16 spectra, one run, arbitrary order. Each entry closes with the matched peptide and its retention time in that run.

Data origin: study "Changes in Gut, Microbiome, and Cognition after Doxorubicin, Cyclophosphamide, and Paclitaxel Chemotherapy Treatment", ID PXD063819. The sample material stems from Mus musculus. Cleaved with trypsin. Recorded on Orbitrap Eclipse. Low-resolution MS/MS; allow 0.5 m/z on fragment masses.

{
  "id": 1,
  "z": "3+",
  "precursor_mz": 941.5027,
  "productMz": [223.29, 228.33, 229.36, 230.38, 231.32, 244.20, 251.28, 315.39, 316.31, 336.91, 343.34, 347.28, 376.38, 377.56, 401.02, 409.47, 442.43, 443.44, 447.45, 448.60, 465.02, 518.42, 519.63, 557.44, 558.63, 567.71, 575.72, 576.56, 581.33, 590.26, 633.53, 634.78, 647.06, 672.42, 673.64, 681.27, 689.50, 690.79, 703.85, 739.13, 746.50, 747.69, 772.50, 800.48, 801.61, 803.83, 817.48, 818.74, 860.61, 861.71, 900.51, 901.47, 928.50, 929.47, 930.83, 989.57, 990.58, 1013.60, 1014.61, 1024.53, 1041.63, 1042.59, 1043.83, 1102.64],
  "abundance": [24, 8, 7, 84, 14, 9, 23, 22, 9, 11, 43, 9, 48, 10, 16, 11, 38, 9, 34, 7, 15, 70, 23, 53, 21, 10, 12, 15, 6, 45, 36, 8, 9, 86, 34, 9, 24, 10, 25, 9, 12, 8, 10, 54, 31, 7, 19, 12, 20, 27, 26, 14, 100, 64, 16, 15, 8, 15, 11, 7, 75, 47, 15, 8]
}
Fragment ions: a1 315.39, b1 343.34, y1 376.38, y1 isotope 377.56, b2 442.43, b2 isotope 443.44, y2 447.45, y2 isotope 448.60, y3 518.42, b3 557.44, b3 isotope 558.63, y4 633.53, b4 672.42, b11^2+ 739.13, y5 746.50, a5 772.50, b5 800.48, b5 isotope 801.61, b12^2+ 803.83, y6 860.61, b6 928.50, b6 isotope 929.47, y7 989.57, y7 isotope 990.58, b7-NH3 1024.53, b7 1041.63, b7 isotope 1042.59, y8 1102.64
Call: (+229.16)-LVDDQQLHLNAEDIENLDAAK(+229.16) 0.99
Elution time: 48.6 minutes

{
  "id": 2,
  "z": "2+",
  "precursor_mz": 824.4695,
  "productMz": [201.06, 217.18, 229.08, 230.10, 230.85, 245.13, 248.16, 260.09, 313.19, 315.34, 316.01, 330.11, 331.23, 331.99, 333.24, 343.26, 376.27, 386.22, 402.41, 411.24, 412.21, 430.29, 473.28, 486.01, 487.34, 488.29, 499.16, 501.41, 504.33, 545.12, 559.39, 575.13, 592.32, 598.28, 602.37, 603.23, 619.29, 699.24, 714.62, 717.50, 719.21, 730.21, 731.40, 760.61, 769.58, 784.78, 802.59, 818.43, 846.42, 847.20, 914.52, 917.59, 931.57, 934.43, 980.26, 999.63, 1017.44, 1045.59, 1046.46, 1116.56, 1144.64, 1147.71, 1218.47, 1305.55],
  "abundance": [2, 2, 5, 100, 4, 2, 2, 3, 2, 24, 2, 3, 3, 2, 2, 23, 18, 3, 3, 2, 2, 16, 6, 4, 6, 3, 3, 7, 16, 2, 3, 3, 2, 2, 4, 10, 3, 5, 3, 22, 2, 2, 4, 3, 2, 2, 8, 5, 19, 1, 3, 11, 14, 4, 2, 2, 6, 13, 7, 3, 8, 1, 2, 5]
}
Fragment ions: a1 315.34, b1 343.26, y1 376.27, b2-H2O 412.21, b2 430.29, a3 473.28, y2-NH3 487.34, b3 501.41, y2 504.33, b4 602.37, y3 603.23, b5-H2O 699.24, b5 717.50, y4 731.40, y5 802.59, a6 818.43, b6 846.42, y6-NH3 914.52, b7 917.59, y6 931.57, b8 1045.59, a9 1116.56, b9 1144.64, y10 1305.55
Call: (+229.16)-ISATDEAQVQK(+229.16) 0.99
Elution time: 24.9 minutes

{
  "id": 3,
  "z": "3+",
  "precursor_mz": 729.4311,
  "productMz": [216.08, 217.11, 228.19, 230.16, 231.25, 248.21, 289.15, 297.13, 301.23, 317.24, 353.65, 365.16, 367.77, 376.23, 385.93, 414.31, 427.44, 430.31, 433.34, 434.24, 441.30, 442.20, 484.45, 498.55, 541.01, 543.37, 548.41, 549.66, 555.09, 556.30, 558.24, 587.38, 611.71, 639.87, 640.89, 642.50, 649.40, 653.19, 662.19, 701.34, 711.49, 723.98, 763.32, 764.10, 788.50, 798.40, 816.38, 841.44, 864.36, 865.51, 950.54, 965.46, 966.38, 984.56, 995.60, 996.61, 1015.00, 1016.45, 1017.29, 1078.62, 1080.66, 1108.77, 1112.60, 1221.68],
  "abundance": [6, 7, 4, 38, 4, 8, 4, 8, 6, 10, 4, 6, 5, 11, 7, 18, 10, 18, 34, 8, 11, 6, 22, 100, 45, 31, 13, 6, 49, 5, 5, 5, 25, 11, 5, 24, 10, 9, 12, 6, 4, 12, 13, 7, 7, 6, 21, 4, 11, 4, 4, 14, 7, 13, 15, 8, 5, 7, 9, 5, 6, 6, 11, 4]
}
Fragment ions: y2^2+ 217.11, b2^2+ 367.77, y1 376.23, y2 433.34, y2 isotope 434.24, b3^2+ 441.30, b4^2+ 498.55, y3 548.41, b5^2+ 555.09, b1 587.38, b6^2+ 611.71, y4 649.40, y10^2+ or b7-H2O^2+ 653.19, b7^2+ 662.19, y5 763.32, y6 864.36, y6 isotope 865.51, y7 965.46, y7 isotope 966.38, b4 995.60, b4 isotope 996.61, y8 1078.62, a5 1080.66, b5 1108.77, b6 1221.68
Call: (+229.16)-K(+229.16)FFNILTTNTDGK(+229.16) 0.99
Elution time: 45.7 minutes

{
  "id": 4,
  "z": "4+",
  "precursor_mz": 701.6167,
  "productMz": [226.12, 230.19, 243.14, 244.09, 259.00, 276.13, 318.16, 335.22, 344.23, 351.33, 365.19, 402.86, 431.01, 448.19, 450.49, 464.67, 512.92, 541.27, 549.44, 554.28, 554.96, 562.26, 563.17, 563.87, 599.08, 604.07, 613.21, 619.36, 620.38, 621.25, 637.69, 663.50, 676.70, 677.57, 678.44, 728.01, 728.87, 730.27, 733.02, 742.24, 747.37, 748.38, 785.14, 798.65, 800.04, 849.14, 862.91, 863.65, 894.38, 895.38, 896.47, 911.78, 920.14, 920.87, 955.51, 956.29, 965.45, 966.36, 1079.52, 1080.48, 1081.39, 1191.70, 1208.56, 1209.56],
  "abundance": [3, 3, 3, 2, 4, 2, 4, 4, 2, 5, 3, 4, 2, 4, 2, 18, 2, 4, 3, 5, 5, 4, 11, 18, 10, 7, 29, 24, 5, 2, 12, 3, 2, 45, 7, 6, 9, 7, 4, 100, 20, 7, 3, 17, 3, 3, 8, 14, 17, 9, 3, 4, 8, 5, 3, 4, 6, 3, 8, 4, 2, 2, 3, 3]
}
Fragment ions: y2-NH3 318.16, y2 335.22, b1 344.23, b2^2+ 351.33, y3 448.19, b4^2+ 464.67, b5^2+ 512.92, y4 562.26, b6^2+ 563.17, b7^2+ 613.21, y5 619.36, y5 isotope 620.38, b8^2+ 677.57, b9^2+ 742.24, y6 747.37, y6 isotope 748.38, b10^2+ or b3 798.65, b11^2+ 862.91, y7 894.38, y7 isotope 895.38, b12^2+ 920.14, b13^2+ 955.51, y8 965.45, y8 isotope 966.36, y9 1079.52, y9 isotope 1080.48, y10 1208.56
Call: (+229.16)-NK(+229.16)PEPTVEEIENAFQGNLC(+57.02)R 0.99
Elution time: 50.4 minutes

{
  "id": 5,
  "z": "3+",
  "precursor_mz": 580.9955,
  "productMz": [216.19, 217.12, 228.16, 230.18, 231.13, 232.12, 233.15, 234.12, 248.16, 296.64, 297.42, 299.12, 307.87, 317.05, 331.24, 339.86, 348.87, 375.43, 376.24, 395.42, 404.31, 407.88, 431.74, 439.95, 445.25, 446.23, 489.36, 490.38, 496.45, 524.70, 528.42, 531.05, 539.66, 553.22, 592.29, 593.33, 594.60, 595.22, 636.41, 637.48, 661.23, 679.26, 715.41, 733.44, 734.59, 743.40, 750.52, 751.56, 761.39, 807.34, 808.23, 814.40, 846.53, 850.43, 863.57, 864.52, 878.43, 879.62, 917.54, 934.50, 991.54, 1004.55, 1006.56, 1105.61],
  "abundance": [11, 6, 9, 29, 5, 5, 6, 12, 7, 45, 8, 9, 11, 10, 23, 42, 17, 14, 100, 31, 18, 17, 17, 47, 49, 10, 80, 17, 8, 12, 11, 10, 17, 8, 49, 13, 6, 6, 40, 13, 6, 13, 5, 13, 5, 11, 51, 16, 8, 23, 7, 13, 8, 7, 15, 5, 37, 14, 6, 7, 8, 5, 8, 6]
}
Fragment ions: b4^2+ 296.64, b1 317.05, y1 376.24, b6-H2O^2+ 395.42, b6^2+ 404.31, b7^2+ 439.95, b3 445.25, b3 isotope 446.23, y2 489.36, y2 isotope 490.38, b8^2+ 496.45, b9^2+ 553.22, b4 592.29, b4 isotope 593.33, y3 636.41, y3 isotope 637.48, b5-H2O 661.23, b5 679.26, y4-NH3 733.44, y4-NH3 isotope 734.59, y4 750.52, y4 isotope 751.56, b6 807.34, b6 isotope 808.23, y5-NH3 846.53, y5 863.57, y5 isotope 864.52, b7 878.43, b7 isotope 879.62, y6-NH3 917.54, y6 934.50, b8 991.54, b9 1105.61
Call: (+229.16)-SGAM(+15.99)SQALNFIK(+229.16) 0.99
Elution time: 37.7 minutes

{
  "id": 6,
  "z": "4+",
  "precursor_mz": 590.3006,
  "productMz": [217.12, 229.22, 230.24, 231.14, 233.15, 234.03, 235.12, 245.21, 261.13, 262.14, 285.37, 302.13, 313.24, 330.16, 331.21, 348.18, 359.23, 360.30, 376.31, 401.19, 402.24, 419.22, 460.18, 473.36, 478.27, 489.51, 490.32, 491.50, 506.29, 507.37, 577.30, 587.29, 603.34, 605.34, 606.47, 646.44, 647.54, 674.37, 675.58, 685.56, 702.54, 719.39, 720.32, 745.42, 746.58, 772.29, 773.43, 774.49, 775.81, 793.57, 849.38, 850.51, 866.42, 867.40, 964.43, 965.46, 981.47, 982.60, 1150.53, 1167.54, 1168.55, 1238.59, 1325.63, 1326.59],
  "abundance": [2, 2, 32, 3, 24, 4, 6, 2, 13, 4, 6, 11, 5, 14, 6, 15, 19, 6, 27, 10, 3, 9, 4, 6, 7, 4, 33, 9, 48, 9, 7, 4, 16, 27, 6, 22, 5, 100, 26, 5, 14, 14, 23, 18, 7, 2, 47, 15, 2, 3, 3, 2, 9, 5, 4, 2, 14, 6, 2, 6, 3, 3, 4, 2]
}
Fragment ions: b3^2+ 302.13, b1 359.23, y1 376.31, y2-NH3 473.36, a2 478.27, y2 490.32, y2 isotope 491.50, b2 506.29, b2 isotope 507.37, b3 603.34, y3 605.34, y3 isotope 606.47, a4 646.44, b4 674.37, y4 719.39, b5 773.43, b5 isotope 774.49, y11^2+ 793.57, y5-NH3 849.38, y5-NH3 isotope 850.51, y5 866.42, y5 isotope 867.40, y6-NH3 964.43, y6-NH3 isotope 965.46, y6 981.47, y6 isotope 982.60, y7-NH3 1150.53, y7 1167.54, y7 isotope 1168.55, y8 1238.59, y9 1325.63, y9 isotope 1326.59
Call: (+229.16)-EFPAVPYSAWDFNDNK(+229.16) 0.99
Elution time: 55.3 minutes

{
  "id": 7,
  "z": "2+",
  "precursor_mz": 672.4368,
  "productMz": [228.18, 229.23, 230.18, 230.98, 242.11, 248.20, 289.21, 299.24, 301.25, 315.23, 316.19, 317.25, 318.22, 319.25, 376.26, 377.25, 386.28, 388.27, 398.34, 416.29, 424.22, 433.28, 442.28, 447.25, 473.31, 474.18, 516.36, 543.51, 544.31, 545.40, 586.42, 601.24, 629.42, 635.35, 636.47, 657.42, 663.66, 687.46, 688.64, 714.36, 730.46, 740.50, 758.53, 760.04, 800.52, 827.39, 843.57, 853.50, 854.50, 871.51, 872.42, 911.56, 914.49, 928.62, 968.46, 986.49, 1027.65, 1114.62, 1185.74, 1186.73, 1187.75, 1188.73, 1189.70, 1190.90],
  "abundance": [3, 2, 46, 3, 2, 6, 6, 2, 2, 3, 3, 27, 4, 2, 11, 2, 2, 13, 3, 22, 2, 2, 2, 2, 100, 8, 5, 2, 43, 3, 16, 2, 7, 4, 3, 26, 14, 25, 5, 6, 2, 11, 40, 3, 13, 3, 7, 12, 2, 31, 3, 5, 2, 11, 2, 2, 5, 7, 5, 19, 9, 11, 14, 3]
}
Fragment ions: a1 289.21, b1 317.25, y1 376.26, y1 isotope 377.25, a2 388.27, b2-H2O 398.34, b2 416.29, y2 473.31, y2 isotope 474.18, a3 516.36, b3 544.31, b3 isotope 545.40, y3 586.42, a4 629.42, b4 657.42, p-H2O^2+ 663.66, y4 687.46, y4 isotope 688.64, a5 730.46, b5-H2O 740.50, b5 758.53, y5 800.52, a6 843.57, b6-H2O 853.50, b6 871.51, b6 isotope 872.42, y6-NH3 911.56, y6 928.62, y7 1027.65
Call: (+229.16)-SVQITLPK(+229.16) 0.99
Elution time: 37.1 minutes

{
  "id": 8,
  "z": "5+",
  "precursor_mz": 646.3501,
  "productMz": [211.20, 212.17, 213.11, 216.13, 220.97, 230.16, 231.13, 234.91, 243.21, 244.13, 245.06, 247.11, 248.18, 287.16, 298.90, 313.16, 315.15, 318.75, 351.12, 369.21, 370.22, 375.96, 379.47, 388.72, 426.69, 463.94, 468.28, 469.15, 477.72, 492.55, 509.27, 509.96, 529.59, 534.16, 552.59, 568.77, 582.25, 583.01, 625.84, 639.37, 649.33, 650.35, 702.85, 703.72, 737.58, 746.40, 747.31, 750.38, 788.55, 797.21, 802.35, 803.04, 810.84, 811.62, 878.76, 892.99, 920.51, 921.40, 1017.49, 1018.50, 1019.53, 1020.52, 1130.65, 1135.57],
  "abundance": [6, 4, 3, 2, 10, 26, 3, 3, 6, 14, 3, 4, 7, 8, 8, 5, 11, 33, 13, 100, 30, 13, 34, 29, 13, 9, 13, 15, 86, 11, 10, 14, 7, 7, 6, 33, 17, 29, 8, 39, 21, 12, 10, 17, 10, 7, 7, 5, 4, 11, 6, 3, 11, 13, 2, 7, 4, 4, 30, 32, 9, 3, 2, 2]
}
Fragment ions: b3^2+ 298.90, y3-H2O 351.12, y3 369.21, y3 isotope 370.22, y6^2+ 375.96, b2 468.28, b4^2+ 477.72, y9^2+ 509.27, b6^2+ 582.25, b7^2+ 639.37, b8^2+ 702.85, b9^2+ 746.40, y6 750.38, b10^2+ 810.84, y8 920.51, y9 1017.49, b24^3+ 1018.50, y10 1130.65
Call: (+229.16)-THQK(+229.16)PIIQSEYGADAIPGIHEDPPR 0.99
Elution time: 30.6 minutes

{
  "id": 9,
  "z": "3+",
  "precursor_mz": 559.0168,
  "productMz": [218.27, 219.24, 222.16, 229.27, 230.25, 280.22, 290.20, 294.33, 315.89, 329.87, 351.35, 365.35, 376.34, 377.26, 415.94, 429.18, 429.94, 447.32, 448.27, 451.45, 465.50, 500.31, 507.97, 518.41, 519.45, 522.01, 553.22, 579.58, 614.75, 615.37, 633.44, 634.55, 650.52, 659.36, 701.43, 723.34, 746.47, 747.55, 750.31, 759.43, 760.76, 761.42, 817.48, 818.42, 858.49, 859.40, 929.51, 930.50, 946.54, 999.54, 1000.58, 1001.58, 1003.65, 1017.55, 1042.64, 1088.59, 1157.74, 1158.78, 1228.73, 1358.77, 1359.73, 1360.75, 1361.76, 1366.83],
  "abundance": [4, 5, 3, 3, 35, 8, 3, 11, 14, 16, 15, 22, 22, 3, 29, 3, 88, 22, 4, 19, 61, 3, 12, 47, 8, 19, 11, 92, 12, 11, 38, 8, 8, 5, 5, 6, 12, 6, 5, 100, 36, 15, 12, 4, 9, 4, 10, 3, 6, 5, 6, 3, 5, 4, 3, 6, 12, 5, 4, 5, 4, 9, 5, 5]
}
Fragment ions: b1^2+ 294.33, b2^2+ 329.87, b3^2+ or y5-NH3^2+ 365.35, y1 376.34, y1 isotope 377.26, b4^2+ 429.94, y2 447.32, y2 isotope 448.27, b5^2+ 465.50, y3 518.41, y3 isotope 519.45, b6^2+ 522.01, p-H2O^3+ 553.22, b7^2+ 579.58, b8^2+ 614.75, y4 633.44, y4 isotope 634.55, b9^2+ 650.52, y5 746.47, y5 isotope 747.55, y6 817.48, y6 isotope 818.42, b4 858.49, b4 isotope 859.40, y7-NH3 or b5 929.51, y7 946.54, y8-NH3 1000.58, y8-NH3 isotope 1001.58, y8 1017.55, b6 1042.64, y9 1088.59, b7 1157.74, b7 isotope 1158.78, b8 1228.73
Call: (+229.16)-K(+229.16)AAEALDAAK(+229.16) 0.99
Elution time: 23.3 minutes

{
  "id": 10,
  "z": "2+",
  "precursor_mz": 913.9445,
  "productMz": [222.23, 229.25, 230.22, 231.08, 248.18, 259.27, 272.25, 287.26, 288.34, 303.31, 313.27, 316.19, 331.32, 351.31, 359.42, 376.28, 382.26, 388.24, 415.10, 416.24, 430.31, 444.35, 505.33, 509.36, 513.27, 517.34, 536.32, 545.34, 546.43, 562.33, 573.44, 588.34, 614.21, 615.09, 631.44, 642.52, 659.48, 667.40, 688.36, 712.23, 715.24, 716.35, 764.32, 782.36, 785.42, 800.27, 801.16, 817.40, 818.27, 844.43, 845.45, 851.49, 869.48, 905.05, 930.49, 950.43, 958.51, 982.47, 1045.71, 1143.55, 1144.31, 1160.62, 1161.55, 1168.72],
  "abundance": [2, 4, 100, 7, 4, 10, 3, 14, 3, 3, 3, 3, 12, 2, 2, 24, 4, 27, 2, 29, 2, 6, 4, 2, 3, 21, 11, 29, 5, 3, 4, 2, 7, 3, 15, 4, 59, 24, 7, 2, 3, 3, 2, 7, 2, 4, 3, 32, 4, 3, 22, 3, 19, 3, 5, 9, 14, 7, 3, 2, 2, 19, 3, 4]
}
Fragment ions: a1 259.27, b1 287.26, y1 376.28, a2 388.24, b2 416.24, a3 517.34, y2 536.32, b3 545.34, b3 isotope 546.43, a4 631.44, b4 659.48, y3 667.40, y4-H2O 764.32, y4 782.36, b5 845.45, y5-H2O 851.49, y5 869.48, p-H2O^2+ 905.05, a6 930.49, b6 958.51, y6 982.47, b7 1045.71, b8-NH3 1143.55, b8 1160.62, b8 isotope 1161.55, y7 1168.72
Call: (+229.16)-GEENWLSDMC(+57.02)K(+229.16) 0.99
Elution time: 43.7 minutes

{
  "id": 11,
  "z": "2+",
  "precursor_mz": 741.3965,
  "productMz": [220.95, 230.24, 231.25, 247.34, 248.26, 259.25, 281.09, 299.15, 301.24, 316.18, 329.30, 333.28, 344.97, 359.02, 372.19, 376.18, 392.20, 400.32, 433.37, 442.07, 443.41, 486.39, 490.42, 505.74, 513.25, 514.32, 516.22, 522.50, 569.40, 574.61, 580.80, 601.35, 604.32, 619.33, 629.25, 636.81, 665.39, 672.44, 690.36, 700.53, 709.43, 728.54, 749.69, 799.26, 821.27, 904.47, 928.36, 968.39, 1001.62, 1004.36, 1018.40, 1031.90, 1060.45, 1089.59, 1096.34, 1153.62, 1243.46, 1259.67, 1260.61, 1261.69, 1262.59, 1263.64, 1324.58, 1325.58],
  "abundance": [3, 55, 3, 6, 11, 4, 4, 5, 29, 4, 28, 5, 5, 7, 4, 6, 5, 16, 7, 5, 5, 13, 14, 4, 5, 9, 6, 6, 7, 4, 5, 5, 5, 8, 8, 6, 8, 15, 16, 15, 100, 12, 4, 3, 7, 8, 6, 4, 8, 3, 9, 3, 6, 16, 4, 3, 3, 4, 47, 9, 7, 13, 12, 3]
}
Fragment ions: a1 301.24, b1 329.30, y1 376.18, b2 400.32, y2 433.37, a3 486.39, y3 490.42, b3 514.32, y4-H2O 601.35, y4 619.33, y5-H2O 672.44, y5 690.36, y7 968.39, b9-NH3 1089.59, y9 1153.62
Call: (+229.16)-VANM(+15.99)MAEGGK(+229.16) 0.90 / (+229.16)-VANMM(+15.99)AEGGK(+229.16) 0.10
The peaks do not settle the modification site.
Elution time: 20.0 minutes

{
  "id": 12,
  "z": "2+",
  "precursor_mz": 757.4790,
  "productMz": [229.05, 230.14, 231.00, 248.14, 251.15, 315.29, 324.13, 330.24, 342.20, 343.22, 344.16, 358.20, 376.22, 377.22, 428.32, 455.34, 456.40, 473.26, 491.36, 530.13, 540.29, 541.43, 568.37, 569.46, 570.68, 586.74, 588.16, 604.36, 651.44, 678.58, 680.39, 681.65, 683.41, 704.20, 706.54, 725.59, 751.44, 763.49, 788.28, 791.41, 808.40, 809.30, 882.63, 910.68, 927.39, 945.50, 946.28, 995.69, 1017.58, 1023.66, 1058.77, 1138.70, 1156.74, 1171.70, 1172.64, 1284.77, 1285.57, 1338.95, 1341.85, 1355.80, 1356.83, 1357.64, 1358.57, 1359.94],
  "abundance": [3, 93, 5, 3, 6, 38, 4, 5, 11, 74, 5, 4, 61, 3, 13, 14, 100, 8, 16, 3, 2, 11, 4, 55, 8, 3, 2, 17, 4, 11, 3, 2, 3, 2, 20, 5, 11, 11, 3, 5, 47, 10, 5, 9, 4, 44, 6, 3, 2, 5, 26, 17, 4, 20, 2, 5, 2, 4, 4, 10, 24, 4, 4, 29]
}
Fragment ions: a1 315.29, b1 343.22, y1-H2O 358.20, y1 376.22, y1 isotope 377.22, a2 428.32, b2 456.40, y2 491.36, a3 541.43, b3 569.46, y3 604.36, b4 706.54, y4 751.44, b5 763.49, y5-NH3 791.41, y5 808.40, y5 isotope 809.30, a6 882.63, b6 910.68, y6 945.50, a7 995.69, b7 1023.66, y7 1058.77, b8 1138.70, y8 1171.70, y8 isotope 1172.64
Call: (+229.16)-IIIHGFIDK(+229.16) 0.99
Elution time: 41.3 minutes

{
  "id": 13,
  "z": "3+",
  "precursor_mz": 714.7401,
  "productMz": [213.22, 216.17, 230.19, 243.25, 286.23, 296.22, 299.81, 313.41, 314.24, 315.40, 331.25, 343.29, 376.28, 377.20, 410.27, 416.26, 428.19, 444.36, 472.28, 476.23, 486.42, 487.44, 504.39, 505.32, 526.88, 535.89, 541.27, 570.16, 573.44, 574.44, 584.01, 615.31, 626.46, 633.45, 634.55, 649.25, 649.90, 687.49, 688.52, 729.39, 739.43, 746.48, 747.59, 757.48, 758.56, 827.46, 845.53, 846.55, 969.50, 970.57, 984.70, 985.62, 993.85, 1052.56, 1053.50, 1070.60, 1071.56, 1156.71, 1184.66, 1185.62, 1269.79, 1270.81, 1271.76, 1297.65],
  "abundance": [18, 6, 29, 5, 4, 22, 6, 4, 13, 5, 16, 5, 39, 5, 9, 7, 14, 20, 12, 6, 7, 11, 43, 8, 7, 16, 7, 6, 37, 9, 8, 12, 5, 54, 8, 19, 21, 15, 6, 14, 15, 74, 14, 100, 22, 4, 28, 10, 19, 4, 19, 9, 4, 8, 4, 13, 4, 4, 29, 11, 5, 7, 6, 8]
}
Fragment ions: b1 343.29, y1 376.28, y1 isotope 377.20, a2 444.36, b2 472.28, y2-H2O 486.42, y2-NH3 487.44, y2 504.39, y2 isotope 505.32, b8-H2O^2+ 526.88, b8^2+ 535.89, b3 573.44, b3 isotope 574.44, b9-H2O^2+ 584.01, y3 633.45, y3 isotope 634.55, b10^2+ 649.25, y4-NH3 or a5 729.39, b5-H2O 739.43, y4 746.48, y4 isotope 747.59, b5 757.48, b5 isotope 758.56, y5 845.53, y5 isotope 846.55, b7 969.50, b7 isotope 970.57, b8-H2O 1052.56, b8-H2O isotope 1053.50, b8 1070.60, b8 isotope 1071.56, b9 1184.66, b9 isotope 1185.62, y9-H2O 1270.81, b10 1297.65
Call: (+229.16)-LETPSPDTNLVLEQK(+229.16) 0.99
Elution time: 42.6 minutes

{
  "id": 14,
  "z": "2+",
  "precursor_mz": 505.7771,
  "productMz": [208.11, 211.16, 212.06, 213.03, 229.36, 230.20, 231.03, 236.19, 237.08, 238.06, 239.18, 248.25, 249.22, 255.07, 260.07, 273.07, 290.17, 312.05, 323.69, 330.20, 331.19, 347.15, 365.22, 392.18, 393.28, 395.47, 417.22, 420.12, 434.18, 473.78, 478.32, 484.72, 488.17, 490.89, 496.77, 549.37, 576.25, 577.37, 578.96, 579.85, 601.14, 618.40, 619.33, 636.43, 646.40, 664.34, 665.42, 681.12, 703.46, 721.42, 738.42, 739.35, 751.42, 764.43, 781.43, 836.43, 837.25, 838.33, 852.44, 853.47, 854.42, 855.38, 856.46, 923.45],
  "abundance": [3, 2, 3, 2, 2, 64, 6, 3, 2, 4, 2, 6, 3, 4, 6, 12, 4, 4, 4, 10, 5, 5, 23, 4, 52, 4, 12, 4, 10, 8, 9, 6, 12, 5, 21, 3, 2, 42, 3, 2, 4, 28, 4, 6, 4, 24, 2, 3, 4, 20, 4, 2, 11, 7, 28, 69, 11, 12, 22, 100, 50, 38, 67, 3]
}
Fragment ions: y2-NH3 273.07, y2 290.17, y3-NH3 330.20, y3 347.15, a1 365.22, b1 393.28, y4-NH3 417.22, y4 434.18, a2 478.32, y5-NH3 or b2-H2O 488.17, p-H2O^2+ 496.77, a3 549.37, b3 577.37, y6 618.40, y6 isotope 619.33, a4 636.43, b4-H2O 646.40, b4 664.34, b4 isotope 665.42, b5-H2O 703.46, b5 721.42, b6 836.43, b6 isotope 837.25
Call: (+229.16)-YLASGDR 0.99
Elution time: 15.1 minutes

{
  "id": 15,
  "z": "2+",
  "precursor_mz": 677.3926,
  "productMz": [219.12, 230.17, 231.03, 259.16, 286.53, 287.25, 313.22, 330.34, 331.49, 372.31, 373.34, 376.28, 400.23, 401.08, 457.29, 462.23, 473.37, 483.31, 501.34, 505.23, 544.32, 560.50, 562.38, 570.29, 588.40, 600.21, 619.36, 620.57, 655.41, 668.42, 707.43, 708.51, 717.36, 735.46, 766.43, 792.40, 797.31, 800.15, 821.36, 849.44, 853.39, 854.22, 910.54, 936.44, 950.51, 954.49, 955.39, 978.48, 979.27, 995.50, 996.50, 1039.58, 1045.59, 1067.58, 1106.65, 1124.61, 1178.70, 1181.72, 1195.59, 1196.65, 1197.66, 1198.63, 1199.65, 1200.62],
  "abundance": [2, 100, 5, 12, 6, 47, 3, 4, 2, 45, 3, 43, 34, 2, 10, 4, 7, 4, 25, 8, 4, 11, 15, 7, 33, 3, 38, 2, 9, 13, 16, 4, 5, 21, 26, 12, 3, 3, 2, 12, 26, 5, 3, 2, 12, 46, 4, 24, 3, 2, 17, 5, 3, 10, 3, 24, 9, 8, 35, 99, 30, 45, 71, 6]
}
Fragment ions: a1 259.16, b1 287.25, a2 372.31, y1 376.28, b2 400.23, b2 isotope 401.08, a3 473.37, b3-H2O 483.31, b3 501.34, y2 505.23, y3-H2O 544.32, y3 562.38, b4-H2O 570.29, b4 588.40, y4 619.36, p-H2O^2+ 668.42, a5 707.43, b5-H2O 717.36, b5 735.46, y5 766.43, b6 792.40, b7 849.44, y6 853.39, y6 isotope 854.22, y7-H2O 936.44, a8 950.51, y7 954.49, y7 isotope 955.39, b8 978.48, y8 1067.58
Call: (+229.16)-GITSFGGEK(+229.16) 0.99
Elution time: 28.9 minutes

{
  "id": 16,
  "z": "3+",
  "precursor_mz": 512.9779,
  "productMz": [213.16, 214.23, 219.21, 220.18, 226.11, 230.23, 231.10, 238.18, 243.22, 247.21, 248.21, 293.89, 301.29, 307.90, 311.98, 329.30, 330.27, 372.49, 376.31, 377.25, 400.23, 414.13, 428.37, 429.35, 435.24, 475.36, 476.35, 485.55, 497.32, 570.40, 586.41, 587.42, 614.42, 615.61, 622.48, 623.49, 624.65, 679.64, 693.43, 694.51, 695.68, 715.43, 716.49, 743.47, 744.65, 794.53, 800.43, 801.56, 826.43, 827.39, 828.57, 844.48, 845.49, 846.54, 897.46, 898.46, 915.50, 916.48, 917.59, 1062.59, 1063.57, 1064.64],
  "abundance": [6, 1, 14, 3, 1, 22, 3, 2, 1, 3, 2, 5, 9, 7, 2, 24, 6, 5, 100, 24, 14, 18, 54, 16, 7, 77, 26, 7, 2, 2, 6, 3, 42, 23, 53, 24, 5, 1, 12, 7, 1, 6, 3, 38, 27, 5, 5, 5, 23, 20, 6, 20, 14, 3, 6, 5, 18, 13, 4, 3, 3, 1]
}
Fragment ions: y2^2+ 238.18, a1 301.29, b1 329.30, b4^2+ 372.49, y1 376.31, y1 isotope 377.25, b2 428.37, b2 isotope 429.35, y2 475.36, y2 isotope 476.35, a3 586.41, b3 614.42, y3 622.48, y3 isotope 623.49, y4 693.43, b4 743.47, y5 794.53, b5-H2O 826.43, b5 844.48, b6 915.50, b7 1062.59
Call: (+229.16)-VVWETAFVK(+229.16) 0.99
Elution time: 49.9 minutes